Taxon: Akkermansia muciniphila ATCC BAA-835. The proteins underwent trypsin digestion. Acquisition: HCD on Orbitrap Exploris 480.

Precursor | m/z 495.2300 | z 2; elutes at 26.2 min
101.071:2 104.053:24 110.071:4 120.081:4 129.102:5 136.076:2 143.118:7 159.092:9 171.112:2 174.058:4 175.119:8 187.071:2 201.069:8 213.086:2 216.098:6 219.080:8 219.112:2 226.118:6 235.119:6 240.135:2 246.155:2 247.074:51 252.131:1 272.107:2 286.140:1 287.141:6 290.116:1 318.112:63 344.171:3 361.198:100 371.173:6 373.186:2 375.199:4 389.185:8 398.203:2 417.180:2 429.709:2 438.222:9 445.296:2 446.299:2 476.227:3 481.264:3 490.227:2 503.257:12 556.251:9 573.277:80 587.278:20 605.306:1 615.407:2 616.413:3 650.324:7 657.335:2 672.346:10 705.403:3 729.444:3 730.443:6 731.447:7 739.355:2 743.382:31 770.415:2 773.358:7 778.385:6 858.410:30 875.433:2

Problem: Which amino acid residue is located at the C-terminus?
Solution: Arginine (R).

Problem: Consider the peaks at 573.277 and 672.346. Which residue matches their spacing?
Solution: The two peaks differ by 99.069; this matches valine (V), residue mass 99.068.

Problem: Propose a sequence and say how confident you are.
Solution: MDAVPDWR [99%]

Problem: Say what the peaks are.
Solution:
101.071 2 ?
104.053 24 immonium M
110.071 4 ?
120.081 4 ?
129.102 5 ?
136.076 2 ?
143.118 7 int(AV-CO)
159.092 9 immonium W
171.112 2 int(AV)
174.058 4 ?
175.119 8 y1
187.071 2 int(DA)
201.069 8 ?
213.086 2 int(PD)
216.098 6 ?
219.080 8 a2
219.112 2 ?
226.118 6 ?
235.119 6 ?
240.135 2 ?
246.155 2 ?
247.074 51 b2
252.131 1 ?
272.107 2 ?
286.140 1 int(DAV)
287.141 6 y4^2
290.116 1 a3
318.112 63 b3
344.171 3 y2-NH3
361.198 100 y2
371.173 6 ?
373.186 2 ?
375.199 4 ?
389.185 8 a4
398.203 2 ?
417.180 2 b4
429.709 2 y7^2
438.222 9 ?
445.296 2 ?
446.299 2 ?
476.227 3 y3
481.264 3 ?
490.227 2 ?
503.257 12 ?
556.251 9 y4-NH3
573.277 80 y4
587.278 20 ?
605.306 1 ?
615.407 2 ?
616.413 3 ?
650.324 7 ?
657.335 2 ?
672.346 10 y5
705.403 3 ?
729.444 3 ?
730.443 6 ?
731.447 7 ?
739.355 2 ?
743.382 31 y6
770.415 2 ?
773.358 7 ?
778.385 6 ?
858.410 30 y7
875.433 2 ?

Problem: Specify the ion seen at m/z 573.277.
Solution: The annotation at m/z 573.277 is y4, which stands for the last 4 residues (PDWR), charge 1+.

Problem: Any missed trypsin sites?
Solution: No.

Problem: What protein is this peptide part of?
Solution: TolC family protein (Amuc_0354, B2UMY7), residues 54 to 61.